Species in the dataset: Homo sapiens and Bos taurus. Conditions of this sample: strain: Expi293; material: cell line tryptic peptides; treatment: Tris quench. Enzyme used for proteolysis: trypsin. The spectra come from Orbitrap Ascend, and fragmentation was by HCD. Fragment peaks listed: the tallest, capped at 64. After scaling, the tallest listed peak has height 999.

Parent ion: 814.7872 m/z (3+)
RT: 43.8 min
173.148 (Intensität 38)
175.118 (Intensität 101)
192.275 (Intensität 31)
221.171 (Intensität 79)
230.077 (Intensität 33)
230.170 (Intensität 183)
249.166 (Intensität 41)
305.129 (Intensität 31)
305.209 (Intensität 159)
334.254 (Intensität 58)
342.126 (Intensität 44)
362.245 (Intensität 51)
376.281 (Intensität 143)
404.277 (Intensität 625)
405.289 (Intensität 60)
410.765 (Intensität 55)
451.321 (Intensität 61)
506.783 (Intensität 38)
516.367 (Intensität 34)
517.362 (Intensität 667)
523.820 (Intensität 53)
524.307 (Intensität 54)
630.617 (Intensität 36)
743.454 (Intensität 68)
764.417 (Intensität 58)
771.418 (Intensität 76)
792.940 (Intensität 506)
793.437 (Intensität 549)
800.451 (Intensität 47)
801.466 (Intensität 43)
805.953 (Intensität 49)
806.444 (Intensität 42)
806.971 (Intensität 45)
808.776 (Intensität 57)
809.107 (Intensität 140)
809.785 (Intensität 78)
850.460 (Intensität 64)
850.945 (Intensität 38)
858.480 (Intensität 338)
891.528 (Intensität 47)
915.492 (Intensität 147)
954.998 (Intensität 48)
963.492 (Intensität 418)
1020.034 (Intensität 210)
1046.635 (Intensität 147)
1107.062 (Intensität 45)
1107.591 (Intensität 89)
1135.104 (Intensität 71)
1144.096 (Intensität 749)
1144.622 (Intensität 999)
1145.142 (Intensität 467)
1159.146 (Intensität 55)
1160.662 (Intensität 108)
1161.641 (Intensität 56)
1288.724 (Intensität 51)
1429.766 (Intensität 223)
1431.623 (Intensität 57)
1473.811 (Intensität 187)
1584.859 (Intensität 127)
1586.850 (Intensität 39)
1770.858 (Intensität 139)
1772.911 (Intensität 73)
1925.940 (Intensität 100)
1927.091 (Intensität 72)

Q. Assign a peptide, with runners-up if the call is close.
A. [TMTpro]-VIPEDGPAAQNPENVK[TMTpro]R
Confidence: very high
Next best: -

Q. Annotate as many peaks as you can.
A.
175.118 y1
305.209 tag ion
342.126 PED internal
376.281 a1
404.277 b1
410.765 y4^2
517.362 b2
523.820 y6^2
743.454 b4
764.417 y11^2
792.940 y12^2
793.437 y12^2 M+1
808.776 precursor-H2O^3
809.107 precursor-NH3^3
850.460 y13^2
858.480 b5
915.492 b6
954.998 y15-NH3^2
963.492 y15^2
1020.034 y16^2
1046.635 y6
1160.662 y7
1288.724 y8
1584.859 y12

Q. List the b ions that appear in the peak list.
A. b1, b2, b4, b5 and b6.